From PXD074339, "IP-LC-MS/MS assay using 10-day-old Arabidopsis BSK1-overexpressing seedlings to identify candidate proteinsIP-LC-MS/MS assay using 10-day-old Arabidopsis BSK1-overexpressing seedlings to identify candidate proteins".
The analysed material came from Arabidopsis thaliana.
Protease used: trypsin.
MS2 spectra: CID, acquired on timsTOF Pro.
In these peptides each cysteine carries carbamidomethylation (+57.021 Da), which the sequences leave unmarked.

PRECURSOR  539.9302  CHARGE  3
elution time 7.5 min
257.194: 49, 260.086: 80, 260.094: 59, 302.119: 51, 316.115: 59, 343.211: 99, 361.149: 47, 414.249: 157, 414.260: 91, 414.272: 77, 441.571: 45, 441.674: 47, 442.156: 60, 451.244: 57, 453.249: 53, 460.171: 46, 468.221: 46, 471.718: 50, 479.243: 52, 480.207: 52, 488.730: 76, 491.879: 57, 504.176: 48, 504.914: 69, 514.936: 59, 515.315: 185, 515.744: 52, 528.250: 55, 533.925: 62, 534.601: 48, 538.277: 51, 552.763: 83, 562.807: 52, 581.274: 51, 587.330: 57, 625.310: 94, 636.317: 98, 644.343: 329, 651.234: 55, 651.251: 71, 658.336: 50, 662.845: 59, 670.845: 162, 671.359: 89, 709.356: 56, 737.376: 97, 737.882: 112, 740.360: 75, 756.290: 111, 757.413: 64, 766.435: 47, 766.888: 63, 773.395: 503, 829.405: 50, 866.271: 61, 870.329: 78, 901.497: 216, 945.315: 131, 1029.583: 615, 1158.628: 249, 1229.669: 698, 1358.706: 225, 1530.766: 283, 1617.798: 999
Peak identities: 260.086 is b3, 316.115 is int DEA, 343.211 is y3, 414.249 is y4, 442.156 is b5-H2O, 451.244 is y8++, 460.171 is b5, 533.925 is precursor-H2O+++, 644.343 is y6, 670.845 is y12-H2O++, 737.376 is y13++, 737.882 is y13++ iso1, 773.395 is y7, 901.497 is y8, 1029.583 is y9, 1158.628 is y10, 1229.669 is y11, 1358.706 is y12, 1530.766 is y14, 1617.798 is precursor
Proposed sequence: SGDEAEKKEETAAPR
Confidence in the match: high
Calculated monoisotopic mass: 1616.7642 Da; Mass error: +2.8 ppm; Share of listed intensity explained: 64%; Backbone bonds with an ion: 11 of 14; Measured neutral mass: 1616.769 Da; Residues the ladder does not order: E10-T11, A13-R15